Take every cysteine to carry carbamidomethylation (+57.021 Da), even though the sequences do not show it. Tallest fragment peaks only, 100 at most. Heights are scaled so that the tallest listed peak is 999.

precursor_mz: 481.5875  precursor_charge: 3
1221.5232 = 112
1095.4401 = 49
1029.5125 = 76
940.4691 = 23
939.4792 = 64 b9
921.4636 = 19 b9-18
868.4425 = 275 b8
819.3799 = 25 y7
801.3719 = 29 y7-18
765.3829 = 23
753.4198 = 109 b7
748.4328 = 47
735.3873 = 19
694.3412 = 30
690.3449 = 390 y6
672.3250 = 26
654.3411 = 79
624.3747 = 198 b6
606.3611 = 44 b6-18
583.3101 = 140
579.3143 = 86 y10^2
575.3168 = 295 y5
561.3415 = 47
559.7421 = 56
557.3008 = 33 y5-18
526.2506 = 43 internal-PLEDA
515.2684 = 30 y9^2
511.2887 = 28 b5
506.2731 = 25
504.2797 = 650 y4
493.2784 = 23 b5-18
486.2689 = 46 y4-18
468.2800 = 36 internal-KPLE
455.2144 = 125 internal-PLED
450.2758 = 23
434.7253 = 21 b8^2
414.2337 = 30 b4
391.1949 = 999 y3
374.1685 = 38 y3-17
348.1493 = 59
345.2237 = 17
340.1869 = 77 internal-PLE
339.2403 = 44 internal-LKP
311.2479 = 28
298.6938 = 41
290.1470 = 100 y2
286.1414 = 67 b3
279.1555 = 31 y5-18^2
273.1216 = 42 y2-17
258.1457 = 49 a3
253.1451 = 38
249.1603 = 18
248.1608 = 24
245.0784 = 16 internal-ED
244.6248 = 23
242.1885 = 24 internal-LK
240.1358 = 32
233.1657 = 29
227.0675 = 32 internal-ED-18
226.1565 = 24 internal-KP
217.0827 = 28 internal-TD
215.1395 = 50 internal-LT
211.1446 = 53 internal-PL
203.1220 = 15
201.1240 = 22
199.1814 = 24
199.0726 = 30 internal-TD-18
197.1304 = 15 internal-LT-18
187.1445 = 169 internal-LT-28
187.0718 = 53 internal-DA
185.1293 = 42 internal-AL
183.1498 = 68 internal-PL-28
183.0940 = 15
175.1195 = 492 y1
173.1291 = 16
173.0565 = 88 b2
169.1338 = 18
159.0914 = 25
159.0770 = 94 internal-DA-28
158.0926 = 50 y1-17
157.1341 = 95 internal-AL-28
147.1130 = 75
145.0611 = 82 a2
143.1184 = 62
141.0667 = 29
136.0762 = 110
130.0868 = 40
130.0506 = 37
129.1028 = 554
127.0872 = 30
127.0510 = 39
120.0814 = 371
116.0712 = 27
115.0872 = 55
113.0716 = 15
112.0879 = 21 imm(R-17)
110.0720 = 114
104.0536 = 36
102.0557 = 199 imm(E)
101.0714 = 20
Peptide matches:
1. DGLKPLEDALTDR - almost certain, 99%
Theoretical neutral mass: 1441.7413 Da
Source protein: Small ribosomal subunit biogenesis GTPase RsgA (rsgA, A0ABD0BJY1)
Location: 196-208
Neutral mass: 1441.741 Da
Residues whose order the peaks leave open: D1-G2

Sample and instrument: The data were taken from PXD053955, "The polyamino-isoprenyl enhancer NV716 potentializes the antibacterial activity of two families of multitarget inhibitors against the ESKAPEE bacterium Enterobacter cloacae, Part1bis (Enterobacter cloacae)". Sampled organism(s): Enterobacter cloacae. Cells treated overnight with probe plus NV716 were bead-lysed, clicked to desthiobiotin-PEG3-azide and enriched on streptavidin. Proteins ran briefly into a NuPAGE gel and were trypsin digested. LC-MS/MS ran on a Q Exactive Plus with HCD, label-free quantification. Sample conditions: strain: ATCC 23355; material: cell lysate; extract: streptavidin enrichment of click-labelled proteins. Peptides were produced with trypsin as the protease. The instrument in this experiment was Q Exactive Plus. Processing: isotope clusters collapsed and converted to charge 1; other peaks left as measured.